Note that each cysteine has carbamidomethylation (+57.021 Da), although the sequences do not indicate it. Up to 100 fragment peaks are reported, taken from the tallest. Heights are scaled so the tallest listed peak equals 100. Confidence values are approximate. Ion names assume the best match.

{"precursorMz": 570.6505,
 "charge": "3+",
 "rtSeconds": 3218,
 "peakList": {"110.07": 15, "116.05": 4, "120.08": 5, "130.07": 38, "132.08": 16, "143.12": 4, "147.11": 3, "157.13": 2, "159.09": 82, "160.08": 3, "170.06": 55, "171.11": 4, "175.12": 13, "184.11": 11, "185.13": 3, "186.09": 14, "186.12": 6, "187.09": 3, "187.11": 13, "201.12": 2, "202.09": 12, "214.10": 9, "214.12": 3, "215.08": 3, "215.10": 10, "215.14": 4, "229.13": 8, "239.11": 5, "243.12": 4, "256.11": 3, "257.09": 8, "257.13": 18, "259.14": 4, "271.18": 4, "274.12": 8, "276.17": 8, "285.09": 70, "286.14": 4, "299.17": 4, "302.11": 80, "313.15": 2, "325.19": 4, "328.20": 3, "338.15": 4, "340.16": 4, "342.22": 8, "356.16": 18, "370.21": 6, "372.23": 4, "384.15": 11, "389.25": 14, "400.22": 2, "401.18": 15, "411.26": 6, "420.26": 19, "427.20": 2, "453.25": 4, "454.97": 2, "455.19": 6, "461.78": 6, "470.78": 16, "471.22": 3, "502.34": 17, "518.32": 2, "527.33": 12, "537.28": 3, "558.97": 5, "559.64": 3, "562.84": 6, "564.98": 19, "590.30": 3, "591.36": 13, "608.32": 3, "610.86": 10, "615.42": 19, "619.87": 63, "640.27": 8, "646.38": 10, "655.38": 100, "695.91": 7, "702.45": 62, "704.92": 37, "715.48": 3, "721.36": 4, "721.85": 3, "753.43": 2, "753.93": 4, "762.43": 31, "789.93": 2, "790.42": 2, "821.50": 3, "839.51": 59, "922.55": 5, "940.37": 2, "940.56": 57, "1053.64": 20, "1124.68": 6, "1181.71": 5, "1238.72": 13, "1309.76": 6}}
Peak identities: 175.12 y1 +R, 276.17 y2 +T, 389.25 y3 +L, 502.34 y4 +L, 615.42 y5 +L, 702.45 y6 +S, 839.51 y7 +H, 420.26 y7++, 940.56 y8 +T, 470.78 y8++, 1053.64 y9 +L, 527.33 y9++, 1124.68 y10 +A, 562.84 y10++, 1181.71 y11 +G, 591.36 y11++, 1238.72 y12 +G, 619.87 y12++, 1309.76 y13 +A, 655.38 y13++, 704.92 y14++ +V, 762.43 y15++ +D, 302.11 b2 +WD, 401.18 b3 +V, 259.14 y2-NH3, 372.23 y3-NH3, 186.12 y3-H2O++, 821.50 y7-H2O, 411.26 y7-H2O++, 922.55 y8-H2O, 461.78 y8-H2O++, 518.32 y9-H2O++, 610.86 y12-H2O++, 646.38 y13-H2O++, 695.91 y14-H2O++, 753.43 y15-H2O++, 753.93 y15-NH3++, 274.12 a2, 564.98 p-NH3+++, 143.12 int. VA-CO, 157.13 int. AL-CO, 171.11 int. VA, 185.13 int. AL, 186.09 int. AGG, 187.11 int. DV-CO, 201.12 int. SL, 215.10 int. DV, 215.14 int. LT, 239.11 int. TH, 257.13 int. AGGA, 286.14 int. DVA, 299.17 int. GGAL, 110.07 immonium H, 159.09 immonium W
Proposed peptides:
#1 WDVAGGALTHSLLLTR (secure)
Calculated monoisotopic mass: 1708.9261 Da | Share of listed intensity explained: 72% | Backbone bonds with an ion: 15 of 15 | Source protein: ATPase PAAT (PAAT, Q9H8K7) | Position in protein: 20-35 | Taxon: Homo sapiens | Observed mass: 1708.930 Da | Stretches of unproven order: none

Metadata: Sample from Homo sapiens. Fragmentation | HCD.